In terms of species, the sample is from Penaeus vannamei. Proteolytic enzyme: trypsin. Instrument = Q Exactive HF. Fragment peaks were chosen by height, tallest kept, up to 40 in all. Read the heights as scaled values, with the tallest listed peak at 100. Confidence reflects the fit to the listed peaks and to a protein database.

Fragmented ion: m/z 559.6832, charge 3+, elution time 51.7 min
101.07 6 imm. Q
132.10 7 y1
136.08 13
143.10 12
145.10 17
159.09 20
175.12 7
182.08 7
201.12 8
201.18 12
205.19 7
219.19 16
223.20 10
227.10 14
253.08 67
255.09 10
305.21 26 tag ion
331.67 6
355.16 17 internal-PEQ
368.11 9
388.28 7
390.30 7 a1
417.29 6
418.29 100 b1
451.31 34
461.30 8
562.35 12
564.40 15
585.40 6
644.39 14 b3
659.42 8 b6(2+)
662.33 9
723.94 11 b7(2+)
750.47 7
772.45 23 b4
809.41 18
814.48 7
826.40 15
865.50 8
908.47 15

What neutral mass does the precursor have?
The m/z less the proton mass (1.00728), all multiplied by 3, is 1676.028 Da.

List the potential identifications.
[+304.2054]-LPEQIK[+304.2054]EVL
Est. probability: 99%

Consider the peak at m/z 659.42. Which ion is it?
The ion b6(2+) accounts for m/z 659.42: the first 6 residues (LPEQIK), charge 2+.

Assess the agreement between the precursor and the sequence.
The calculated m/z is 559.6851, so the error is -3.3 ppm.

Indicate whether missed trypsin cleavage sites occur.
1 skipped, after K6.

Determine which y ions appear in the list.
y1.